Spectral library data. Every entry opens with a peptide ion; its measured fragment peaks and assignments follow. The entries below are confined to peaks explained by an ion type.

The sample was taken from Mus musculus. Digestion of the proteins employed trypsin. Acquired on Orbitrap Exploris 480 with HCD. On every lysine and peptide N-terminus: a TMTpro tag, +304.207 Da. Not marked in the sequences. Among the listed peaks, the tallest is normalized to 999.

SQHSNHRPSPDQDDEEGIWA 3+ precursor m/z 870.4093
159.0927	999	W immonium
276.1363	297	y2+
392.2489	67	b1+
520.3098	101	b2+
567.7940	39	b7-NH3++
576.3069	129	b7++
629.3734	52	a3+
657.3684	102	b3+
659.3442	43	b9-H2O++
774.3916	266	b11++
838.4211	57	b12++
858.4462	58	b5+
895.9340	158	b13++
944.4406	39	b14-H2O++
944.9427	53	b14-NH3++
953.4483	282	b14++
953.9498	362	b14++ iso1
1017.9689	92	b15++
1018.4706	132	b15++ iso1
1082.4915	74	b16++
1082.9927	189	b16++ iso1
1101.9985	52	b17-H2O++
1102.4954	116	b17-NH3++
1111.0027	303	b17++
1111.5040	567	b17++ iso1
1151.6082	53	b7+
1167.5466	47	b18++
1168.0447	80	b18++ iso1
How sure: 99%

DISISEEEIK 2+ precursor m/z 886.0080
305.2155	254	tag ion
420.2437	999	b1+
451.3225	926	y1+
475.1698	58	internal SEEE
505.3332	121	a2+
533.3289	458	b2+
564.4076	403	y2+
592.3668	56	a3+
602.3508	122	b3-H2O+
620.3614	724	b3+
675.4409	58	y3-H2O+
693.4507	312	y3+
705.4507	163	a4+
715.4355	144	b4-H2O+
733.4461	407	b4+
802.4686	62	b5-H2O+
820.4788	233	b5+
822.4942	292	y4+
877.0042	100	parent-H2O++
921.5291	64	a6+
931.5111	98	b6-H2O+
949.5213	329	b6+
951.5377	171	y5+
1020.5587	68	y6-H2O+
1038.5703	568	y6+
1050.5713	58	a7+
1078.5652	461	b7+
1151.6542	143	y7+
1179.6129	99	a8+
1189.5968	55	b8-H2O+
1207.6086	779	b8+
1238.6895	258	y8+
1292.6995	74	a9+
1320.6937	372	b9+
1351.7720	191	y9+
How sure: 99%